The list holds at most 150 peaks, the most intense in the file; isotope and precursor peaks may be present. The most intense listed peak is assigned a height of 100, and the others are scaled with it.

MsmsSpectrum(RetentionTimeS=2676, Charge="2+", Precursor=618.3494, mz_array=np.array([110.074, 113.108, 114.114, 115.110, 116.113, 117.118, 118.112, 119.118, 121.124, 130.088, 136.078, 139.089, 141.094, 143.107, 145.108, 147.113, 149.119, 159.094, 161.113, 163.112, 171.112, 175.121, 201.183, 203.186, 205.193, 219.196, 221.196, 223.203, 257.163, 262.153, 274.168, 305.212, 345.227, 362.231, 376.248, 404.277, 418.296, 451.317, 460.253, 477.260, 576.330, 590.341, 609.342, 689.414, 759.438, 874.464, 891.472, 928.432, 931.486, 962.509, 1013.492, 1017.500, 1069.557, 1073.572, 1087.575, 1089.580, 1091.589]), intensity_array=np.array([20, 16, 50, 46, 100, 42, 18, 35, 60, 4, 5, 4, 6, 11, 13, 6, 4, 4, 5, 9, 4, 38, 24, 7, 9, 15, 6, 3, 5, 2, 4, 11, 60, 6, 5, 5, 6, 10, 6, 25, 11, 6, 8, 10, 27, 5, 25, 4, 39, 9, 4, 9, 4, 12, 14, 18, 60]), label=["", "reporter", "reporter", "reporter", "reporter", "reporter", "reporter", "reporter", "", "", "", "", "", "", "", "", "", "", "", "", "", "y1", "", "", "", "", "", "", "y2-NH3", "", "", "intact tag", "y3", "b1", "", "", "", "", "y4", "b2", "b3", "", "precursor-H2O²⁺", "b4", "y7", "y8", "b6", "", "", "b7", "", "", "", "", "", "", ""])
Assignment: [+304.2054]-GDVLSDAVR
How sure: 0.99
Modified residues: an iTRAQ 8-plex tag on the N-terminus | Explained intensity: 57% | Bond coverage: 8 of 8 | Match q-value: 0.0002 | Observed mass: 1234.684 Da

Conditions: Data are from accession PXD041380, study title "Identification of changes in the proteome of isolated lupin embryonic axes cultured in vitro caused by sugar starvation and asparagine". Species listed for the study: Lupinus albus and Lupinus mutabilis. Axes ground in liquid nitrogen, Tris buffer extraction, TCA/acetone precipitation, FASP digestion, iTRAQ 8plex labelling, pooled, high-pH reversed-phase fractionation (25 fractions), LC-MS/MS on Q Exactive. The sample was digested using trypsin. Measurements were performed with Q Exactive as the instrument.